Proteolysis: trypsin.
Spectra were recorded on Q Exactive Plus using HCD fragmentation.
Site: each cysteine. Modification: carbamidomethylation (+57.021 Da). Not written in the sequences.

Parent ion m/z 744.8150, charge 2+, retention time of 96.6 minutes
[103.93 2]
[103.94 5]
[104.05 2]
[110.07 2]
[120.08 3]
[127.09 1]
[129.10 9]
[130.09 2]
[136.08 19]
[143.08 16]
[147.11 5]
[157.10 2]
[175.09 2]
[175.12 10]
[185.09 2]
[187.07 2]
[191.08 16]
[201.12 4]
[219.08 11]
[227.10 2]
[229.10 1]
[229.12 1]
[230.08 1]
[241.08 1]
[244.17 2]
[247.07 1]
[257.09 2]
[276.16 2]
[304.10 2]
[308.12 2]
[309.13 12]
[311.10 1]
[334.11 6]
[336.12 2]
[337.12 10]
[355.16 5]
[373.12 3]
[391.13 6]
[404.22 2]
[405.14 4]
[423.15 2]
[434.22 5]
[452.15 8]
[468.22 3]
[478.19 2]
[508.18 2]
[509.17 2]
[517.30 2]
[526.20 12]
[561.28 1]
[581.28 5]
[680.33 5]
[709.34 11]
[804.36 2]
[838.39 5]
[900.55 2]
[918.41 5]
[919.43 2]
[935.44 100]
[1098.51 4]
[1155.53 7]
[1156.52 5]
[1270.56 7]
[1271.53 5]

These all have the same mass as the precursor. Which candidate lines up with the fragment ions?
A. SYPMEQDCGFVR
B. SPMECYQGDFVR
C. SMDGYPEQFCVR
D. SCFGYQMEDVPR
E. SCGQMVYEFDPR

C = SMDGYPEQFCVR.

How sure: almost certain, 99%
Assigned peaks:
y(7): 935.44
Y immonium: 136.08
a(2): 191.08
b(2): 219.08
y(5): 709.34
y(1): 175.12
y(9): 1155.53
y(10): 1270.56
b(4): 391.13
b(3): 334.11
y(6): 838.39
y(7)-17: 918.41
y(3): 434.22
y(4): 581.28
internal PEQ: 355.16
y(8): 1098.51
y(7)^2: 468.22
b(4)-18: 373.12
F immonium: 120.08
internal PE: 227.10
M immonium: 104.05
internal MDG: 304.10
internal DGY: 336.12
internal MD: 247.07